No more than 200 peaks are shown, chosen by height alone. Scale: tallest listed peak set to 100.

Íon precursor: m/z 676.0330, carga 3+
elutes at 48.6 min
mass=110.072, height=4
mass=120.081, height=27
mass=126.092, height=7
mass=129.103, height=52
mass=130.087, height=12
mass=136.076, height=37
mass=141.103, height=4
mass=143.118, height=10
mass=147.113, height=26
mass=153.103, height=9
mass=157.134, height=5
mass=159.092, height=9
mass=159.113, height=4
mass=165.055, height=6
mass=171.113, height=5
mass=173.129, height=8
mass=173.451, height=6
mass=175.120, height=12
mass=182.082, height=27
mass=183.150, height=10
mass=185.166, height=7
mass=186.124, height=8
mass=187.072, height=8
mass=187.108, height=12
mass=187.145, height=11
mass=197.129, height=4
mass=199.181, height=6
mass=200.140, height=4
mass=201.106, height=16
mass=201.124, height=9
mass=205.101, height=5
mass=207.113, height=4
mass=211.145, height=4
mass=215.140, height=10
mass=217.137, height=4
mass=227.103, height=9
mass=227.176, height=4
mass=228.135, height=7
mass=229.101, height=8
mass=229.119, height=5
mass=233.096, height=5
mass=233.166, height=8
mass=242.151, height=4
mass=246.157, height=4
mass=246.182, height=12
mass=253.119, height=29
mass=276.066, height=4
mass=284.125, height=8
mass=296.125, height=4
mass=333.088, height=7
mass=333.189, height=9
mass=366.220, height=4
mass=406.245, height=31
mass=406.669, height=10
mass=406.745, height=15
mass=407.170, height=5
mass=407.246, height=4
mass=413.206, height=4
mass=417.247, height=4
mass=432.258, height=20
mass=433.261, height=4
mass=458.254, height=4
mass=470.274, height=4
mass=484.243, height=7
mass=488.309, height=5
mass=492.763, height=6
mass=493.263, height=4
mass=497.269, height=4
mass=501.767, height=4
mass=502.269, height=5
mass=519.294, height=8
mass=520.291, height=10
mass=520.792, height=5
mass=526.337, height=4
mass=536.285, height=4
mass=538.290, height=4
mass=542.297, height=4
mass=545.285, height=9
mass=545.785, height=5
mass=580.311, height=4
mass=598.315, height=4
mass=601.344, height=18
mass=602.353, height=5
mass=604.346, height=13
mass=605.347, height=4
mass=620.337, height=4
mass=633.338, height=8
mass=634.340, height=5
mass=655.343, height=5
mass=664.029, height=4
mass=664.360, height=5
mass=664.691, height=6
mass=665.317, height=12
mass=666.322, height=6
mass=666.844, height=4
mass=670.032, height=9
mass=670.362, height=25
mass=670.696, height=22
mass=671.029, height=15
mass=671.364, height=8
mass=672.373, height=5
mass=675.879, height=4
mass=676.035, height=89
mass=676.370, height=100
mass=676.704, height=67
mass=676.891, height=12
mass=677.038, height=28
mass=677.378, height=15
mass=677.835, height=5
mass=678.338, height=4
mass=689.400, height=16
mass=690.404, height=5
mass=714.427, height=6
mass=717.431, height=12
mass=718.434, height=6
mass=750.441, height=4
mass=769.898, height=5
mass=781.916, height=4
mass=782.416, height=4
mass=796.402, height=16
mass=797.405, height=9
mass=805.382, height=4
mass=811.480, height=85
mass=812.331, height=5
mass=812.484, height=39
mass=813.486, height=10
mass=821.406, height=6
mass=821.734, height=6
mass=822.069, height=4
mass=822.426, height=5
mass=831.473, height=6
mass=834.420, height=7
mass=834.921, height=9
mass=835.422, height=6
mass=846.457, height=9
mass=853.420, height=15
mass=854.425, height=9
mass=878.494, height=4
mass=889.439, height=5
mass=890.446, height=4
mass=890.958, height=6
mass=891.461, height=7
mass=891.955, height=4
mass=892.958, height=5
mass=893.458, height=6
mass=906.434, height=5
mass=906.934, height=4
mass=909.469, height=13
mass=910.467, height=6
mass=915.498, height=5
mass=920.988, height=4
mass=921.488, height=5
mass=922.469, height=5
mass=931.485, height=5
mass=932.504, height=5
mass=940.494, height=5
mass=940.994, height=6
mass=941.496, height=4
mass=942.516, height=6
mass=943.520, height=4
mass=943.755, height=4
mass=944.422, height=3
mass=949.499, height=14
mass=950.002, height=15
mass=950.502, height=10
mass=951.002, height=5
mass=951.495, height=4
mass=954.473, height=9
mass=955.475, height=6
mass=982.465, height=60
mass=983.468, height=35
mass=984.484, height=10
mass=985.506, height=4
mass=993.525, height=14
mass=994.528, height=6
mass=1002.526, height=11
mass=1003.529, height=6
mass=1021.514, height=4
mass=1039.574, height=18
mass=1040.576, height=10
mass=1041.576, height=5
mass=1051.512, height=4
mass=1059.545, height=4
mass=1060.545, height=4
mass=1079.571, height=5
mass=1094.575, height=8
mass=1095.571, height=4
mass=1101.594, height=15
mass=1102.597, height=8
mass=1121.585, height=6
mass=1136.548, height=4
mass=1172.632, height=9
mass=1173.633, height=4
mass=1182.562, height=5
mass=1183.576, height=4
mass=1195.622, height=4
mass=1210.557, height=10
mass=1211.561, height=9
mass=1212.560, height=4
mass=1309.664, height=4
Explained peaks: 147.113 (y1 +K), 246.182 (y2 +V), 488.309 (y4 +EI), 366.220 (y6++ +KD), 846.457 (y7 +D), 993.525 (y8 +F), 497.269 (y8++), 1094.575 (y9 +T), 1195.622 (y10 +T), 598.315 (y10++), 1309.664 (y11 +N), 655.343 (y11++), 920.988 (y16++), 949.499 (y17++ +G), 633.338 (y17+++), 186.124 (b2 +KG), 604.346 (b6), 717.431 (b7 +L), 831.473 (b8 +N), 769.898 (b14++), 834.420 (b15++ +E), 890.958 (b16++ +I), 940.494 (b17++ +V), 129.103 (y1-H2O), 130.087 (y1-NH3), 940.994 (y17-NH3++), 915.498 (b9-NH3), 458.254 (b9-NH3++), 931.485 (b17-H2O++), 670.032 (precursor-H2O+++), 670.362 (precursor-NH3+++), 676.035 (precursor+++), 120.081 (imm. F), 605.347 (b6 13C), 670.696 (precursor-NH3+++ 13C), 671.029 (precursor-NH3+++ 13C2), 671.364 (precursor-NH3+++ 13C3), 676.370 (precursor+++ 13C), 676.704 (precursor+++ 13C2), 677.038 (precursor+++ 13C3), 718.434 (b7 13C), 834.921 (b15++ 13C), 835.422 (b15++ 13C2), 891.461 (b16++ 13C), 891.955 (b16++ 13C2), 921.488 (y16++ 13C), 941.496 (y17-NH3++ 13C), 950.002 (y17++ 13C), 950.502 (y17++ 13C2), 951.002 (y17++ 13C3), 994.528 (y8 13C), 1095.571 (y9 13C)
Peptide: KGGTFLLNTTFDKDEIVK
Assignment confidence: very high
Modifications: none; Theoretical neutral mass: 2025.0783 Da; Intensity explained: 37%; Bond coverage: 13 of 17; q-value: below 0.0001; Neutral mass: 2025.077 Da

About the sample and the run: Sample details: organism: mouse cecal microbiota; treatment: 100% U-13C glucose labelling; medium: deoxygenated M9 medium with 0.3 g/L sodium thioglycolate; setting: anaerobic incubation. Protein cleavage by trypsin. MS/MS on Orbitrap Fusion Lumos, fragmentation by HCD.